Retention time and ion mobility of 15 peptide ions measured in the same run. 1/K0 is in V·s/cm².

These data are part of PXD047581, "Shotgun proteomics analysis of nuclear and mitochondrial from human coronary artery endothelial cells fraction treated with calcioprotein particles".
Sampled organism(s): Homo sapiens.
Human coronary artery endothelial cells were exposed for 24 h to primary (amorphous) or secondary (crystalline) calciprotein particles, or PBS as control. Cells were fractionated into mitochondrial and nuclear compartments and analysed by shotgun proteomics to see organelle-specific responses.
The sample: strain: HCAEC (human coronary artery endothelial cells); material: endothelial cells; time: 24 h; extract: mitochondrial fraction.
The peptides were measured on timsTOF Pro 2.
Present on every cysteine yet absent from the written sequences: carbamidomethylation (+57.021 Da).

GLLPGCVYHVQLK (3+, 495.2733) RT 31.9 min; 1/K0 = 0.820
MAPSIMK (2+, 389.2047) RT 13.6 min; 1/K0 = 0.745
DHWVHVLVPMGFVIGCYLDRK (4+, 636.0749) RT 48.5 min; 1/K0 = 0.928
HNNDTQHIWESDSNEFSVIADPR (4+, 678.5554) RT 32.6 min; 1/K0 = 0.938
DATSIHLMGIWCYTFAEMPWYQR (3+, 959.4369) RT 52.7 min; 1/K0 = 0.999
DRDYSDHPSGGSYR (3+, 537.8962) RT 7.7 min; 1/K0 = 0.784
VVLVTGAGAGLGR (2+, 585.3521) RT 24.9 min; 1/K0 = 0.968
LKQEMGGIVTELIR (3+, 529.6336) RT 36.0 min; 1/K0 = 0.773
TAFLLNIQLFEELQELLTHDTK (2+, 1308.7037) RT 54.4 min; 1/K0 = 1.459
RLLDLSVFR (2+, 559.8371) RT 35.9 min; 1/K0 = 0.891
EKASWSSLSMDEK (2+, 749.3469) RT 18.4 min; 1/K0 = 0.975
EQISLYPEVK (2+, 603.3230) RT 27.3 min; 1/K0 = 0.898
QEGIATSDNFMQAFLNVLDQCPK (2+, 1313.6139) RT 53.3 min; 1/K0 = 1.345
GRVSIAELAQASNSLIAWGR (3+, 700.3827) RT 45.5 min; 1/K0 = 0.876
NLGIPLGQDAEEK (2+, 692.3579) RT 27.6 min; 1/K0 = 0.946